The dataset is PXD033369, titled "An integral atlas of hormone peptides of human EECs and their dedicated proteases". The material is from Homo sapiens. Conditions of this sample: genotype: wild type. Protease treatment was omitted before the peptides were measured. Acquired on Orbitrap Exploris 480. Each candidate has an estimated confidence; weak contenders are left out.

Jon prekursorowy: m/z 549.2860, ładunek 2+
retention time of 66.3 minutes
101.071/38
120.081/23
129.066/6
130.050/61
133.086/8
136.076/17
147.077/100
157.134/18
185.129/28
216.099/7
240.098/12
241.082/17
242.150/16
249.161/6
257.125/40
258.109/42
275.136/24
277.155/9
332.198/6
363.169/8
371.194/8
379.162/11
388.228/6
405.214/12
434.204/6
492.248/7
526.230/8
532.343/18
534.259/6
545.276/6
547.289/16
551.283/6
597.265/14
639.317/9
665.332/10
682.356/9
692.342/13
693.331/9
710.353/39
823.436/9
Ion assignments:
* 101.071 = imm(Q)
* 120.081 = imm(F)
* 129.066 = y1-H2O
* 130.050 = y1-NH3
* 136.076 = imm(Y)
* 147.077 = y1
* 157.134 = a2
* 185.129 = b2
* 216.099 = int. SQ
* 242.150 = int. LQ
* 249.161 = int. YL-CO
* 257.125 = y2-H2O
* 258.109 = y2-NH3
* 275.136 = y2
* 277.155 = int. YL
* 332.198 = b3
* 363.169 = int. FSQ
* 371.194 = y3-NH3
* 379.162 = int. SQY
* 405.214 = int. QYL
* 434.204 = int. AFSQ
* 492.248 = int. SQYL
* 526.230 = int. FSQY
* 534.259 = y4-NH3
* 547.289 = b5
* 551.283 = y4
* 682.356 = a6
* 692.342 = b6-H2O
* 693.331 = b6-NH3
* 710.353 = b6
* 823.436 = b7
Rank 1: IAFSQYLQQ, probability 0.99
Precursor mass error: +1.9 ppm | Share of listed intensity explained: 86% | Source protein: Albumin (ALB, P02769) | Precursor neutral mass: 1096.557 Da